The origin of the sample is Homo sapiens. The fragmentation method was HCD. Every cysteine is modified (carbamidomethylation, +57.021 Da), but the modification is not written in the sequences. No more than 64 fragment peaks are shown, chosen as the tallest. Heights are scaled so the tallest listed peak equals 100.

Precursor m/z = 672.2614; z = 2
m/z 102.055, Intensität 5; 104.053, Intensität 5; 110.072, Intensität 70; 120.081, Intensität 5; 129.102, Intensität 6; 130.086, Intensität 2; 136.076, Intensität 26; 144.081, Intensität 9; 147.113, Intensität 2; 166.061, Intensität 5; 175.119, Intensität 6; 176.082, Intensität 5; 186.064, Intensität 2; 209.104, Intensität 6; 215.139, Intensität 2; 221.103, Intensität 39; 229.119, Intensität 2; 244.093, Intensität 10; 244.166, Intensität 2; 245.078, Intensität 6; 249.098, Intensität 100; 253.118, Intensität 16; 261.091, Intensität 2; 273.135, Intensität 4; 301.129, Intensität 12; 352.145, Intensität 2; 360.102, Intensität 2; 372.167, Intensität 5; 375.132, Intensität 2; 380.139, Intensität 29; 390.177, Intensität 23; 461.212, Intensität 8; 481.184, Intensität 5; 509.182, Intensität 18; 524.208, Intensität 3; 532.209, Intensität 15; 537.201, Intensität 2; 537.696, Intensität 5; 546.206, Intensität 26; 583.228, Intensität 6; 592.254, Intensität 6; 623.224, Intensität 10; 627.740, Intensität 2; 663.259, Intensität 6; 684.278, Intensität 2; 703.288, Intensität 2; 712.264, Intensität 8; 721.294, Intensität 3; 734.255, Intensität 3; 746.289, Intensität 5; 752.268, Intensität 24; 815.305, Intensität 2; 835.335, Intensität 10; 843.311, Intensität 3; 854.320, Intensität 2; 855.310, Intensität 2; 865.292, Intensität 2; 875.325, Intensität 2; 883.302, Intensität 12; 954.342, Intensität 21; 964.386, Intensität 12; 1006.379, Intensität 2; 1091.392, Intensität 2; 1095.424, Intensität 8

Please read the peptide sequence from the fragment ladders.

Precursor m/z 672.2614, charge 2+, neutral mass 1342.508 Da.

Start at 19.018 (water plus a proton) and follow the y series from the C-terminus:
y2 253.118: +234.100 = a gap, perhaps A + Y, or F + S, or H + P
y3 390.177: +137.059 = H
y4 461.212: +71.035 = A
y5 592.254: +131.042 = M
y6 721.294: +129.040 = E
y7 835.335: +114.041 = N
y8 964.386: +129.051 = E
y9 1095.424: +131.038 = M
From the last y ion to the intact peptide (MH+): 248.09 = a gap, perhaps M(+15.99) + T

b series, read from the N-terminus, beginning at a proton (1.007):
b2 249.098: +248.091 = a gap, perhaps M(+15.99) + T
b3 380.139: +131.041 = M
b4 509.182: +129.043 = E
b5 623.224: +114.042 = N
b6 752.268: +129.044 = E
b7 883.302: +131.034 = M
b8 954.342: +71.040 = A
b9 1091.392: +137.050 = H
From the last b ion up to MH+ less water: 234.11 = a gap, perhaps A + Y, or F + S, or H + P

Putting the steps together: (248.091 Da)MENEMAH(234.100 Da). This is not a full sequence.

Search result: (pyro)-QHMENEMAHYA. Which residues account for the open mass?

- (pyro)-QH: calculated 248.091, observed 248.091
- YA: calculated 234.100, observed 234.100
Whole peptide: calculated 1342.507 Da, measured 1342.508.

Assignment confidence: very strong, 99%
Explained peaks: immonium E = 102.055, immonium M = 104.053, immonium H = 110.072, immonium Y = 136.076, int. AH = 209.104, a2 = 221.103, int. EN = 244.093, b2 = 249.098, y2 = 253.118, int. ME = 261.091, int. HY-CO = 273.135, int. HY = 301.129, a3 = 352.145, y3-H2O = 372.167, int. MEN = 375.132, b3 = 380.139, y3 = 390.177, y4 = 461.212, a4 = 481.184, b4 = 509.182, b9-H2O++ = 537.201, b9-NH3++ = 537.696, b9++ = 546.206, y5 = 592.254, b5 = 623.224, b10++ = 627.740, precursor-H2O++ = 663.259, y6-H2O = 703.288, y6 = 721.294, b6-H2O = 734.255, b6 = 752.268, y7 = 835.335, a7 = 855.310, b7-H2O = 865.292, b7 = 883.302, b8 = 954.342, y8 = 964.386, b9 = 1091.392, y9 = 1095.424